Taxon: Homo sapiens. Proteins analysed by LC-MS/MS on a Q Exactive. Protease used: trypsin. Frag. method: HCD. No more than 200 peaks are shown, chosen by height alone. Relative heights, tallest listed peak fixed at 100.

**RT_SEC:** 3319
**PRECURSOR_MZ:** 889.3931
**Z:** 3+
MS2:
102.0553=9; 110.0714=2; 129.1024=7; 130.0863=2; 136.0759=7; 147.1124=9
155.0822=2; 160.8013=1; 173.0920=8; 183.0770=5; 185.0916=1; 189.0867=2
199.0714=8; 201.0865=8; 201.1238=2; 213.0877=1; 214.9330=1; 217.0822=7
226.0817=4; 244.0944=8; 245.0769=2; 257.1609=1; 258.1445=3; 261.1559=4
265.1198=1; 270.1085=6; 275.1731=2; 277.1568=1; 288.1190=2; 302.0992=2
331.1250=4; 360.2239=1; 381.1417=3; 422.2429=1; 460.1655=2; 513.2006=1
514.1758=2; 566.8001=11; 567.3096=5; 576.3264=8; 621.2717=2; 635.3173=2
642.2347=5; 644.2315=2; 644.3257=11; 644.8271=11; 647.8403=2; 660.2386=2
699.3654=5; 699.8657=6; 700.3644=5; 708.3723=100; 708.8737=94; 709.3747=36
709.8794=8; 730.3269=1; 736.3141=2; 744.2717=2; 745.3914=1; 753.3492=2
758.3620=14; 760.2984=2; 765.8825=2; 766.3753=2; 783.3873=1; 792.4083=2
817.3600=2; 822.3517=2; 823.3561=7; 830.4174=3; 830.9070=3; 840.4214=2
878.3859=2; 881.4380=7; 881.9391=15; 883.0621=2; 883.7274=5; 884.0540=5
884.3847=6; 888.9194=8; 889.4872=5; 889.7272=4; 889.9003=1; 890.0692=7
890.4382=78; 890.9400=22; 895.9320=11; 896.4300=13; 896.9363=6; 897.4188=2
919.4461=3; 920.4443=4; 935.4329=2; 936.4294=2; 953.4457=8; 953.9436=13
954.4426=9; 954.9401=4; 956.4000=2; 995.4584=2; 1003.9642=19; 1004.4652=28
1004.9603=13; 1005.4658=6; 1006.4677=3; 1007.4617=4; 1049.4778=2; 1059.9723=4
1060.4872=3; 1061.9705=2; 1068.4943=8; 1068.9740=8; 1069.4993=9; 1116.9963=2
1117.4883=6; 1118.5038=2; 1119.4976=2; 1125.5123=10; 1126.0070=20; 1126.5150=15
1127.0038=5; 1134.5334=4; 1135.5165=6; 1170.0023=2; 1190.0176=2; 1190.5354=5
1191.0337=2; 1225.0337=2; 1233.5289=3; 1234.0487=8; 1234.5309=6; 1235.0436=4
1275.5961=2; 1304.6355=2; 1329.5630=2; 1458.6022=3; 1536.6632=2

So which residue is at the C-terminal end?
The residue is lysine (K).

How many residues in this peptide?
Residues: 22.

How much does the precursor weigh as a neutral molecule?
(m/z − 1.00728) × 3 = 2665.157 Da.

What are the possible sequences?
1. EASENETDMEDPREIQTDSWRK (0.99)

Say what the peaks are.
147.1124  y(1)
576.3264  y(4)
792.4083  y(6)
920.4443  y(7)
708.3723  y(11)^2
765.8825  y(12)^2
830.4174  y(13)^2
895.9320  y(14)^2
953.4457  y(15)^2
1003.9642  y(16)^2
1068.4943  y(17)^2
1125.5123  y(18)^2
1190.0176  y(19)^2
1233.5289  y(20)^2
201.0865  b(2)
288.1190  b(3)
660.2386  b(6)
129.1024  y(1)-H2O
130.0863  y(1)-NH3
699.3654  y(11)-H2O^2
699.8657  y(11)-NH3^2
995.4584  y(16)-NH3^2
1059.9723  y(17)-NH3^2
1116.9963  y(18)-NH3^2
1225.0337  y(20)-NH3^2
183.0770  b(2)-H2O
270.1085  b(3)-H2O
513.2006  b(5)-H2O
514.1758  b(5)-NH3
642.2347  b(6)-H2O
744.2717  b(7)-NH3
102.0553  a(1)
173.0920  a(2)
883.7274  parent-NH3^3
185.0916  internal DP-CO
189.0867  internal SE-CO
199.0714  internal SE-H2O
213.0877  internal DP
217.0822  internal SE
226.0817  internal EN-H2O
244.0944  internal EN
245.0769  internal ED
331.1250  internal SEN
460.1655  internal SENE
700.3644  y(11)-NH3^2 13C
708.8737  y(11)^2 13C
709.3747  y(11)^2 13C2
709.8794  y(11)^2 13C3
884.0540  parent-NH3^3 13C
884.3847  parent-NH3^3 13C2
896.4300  y(14)^2 13C
896.9363  y(14)^2 13C2
953.9436  y(15)^2 13C
954.4426  y(15)^2 13C2
954.9401  y(15)^2 13C3
1004.4652  y(16)^2 13C
1004.9603  y(16)^2 13C2
1005.4658  y(16)^2 13C3
1117.4883  y(18)-NH3^2 13C
1126.0070  y(18)^2 13C
1126.5150  y(18)^2 13C2

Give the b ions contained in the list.
b2, b3 and b6.

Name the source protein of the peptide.
Nesprin-2 (SYNE2, Q8WXH0), residues 6359 to 6380.

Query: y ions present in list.
y1, y4, y6, y7, y11, y12, y13, y14, y15, y16, y17, y18, y19 and y20.

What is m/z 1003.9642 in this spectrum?
That's y(16)^2 at m/z 1003.9642, in other words the last 16 residues (TDMEDPREIQTDSWRK), charge 2+.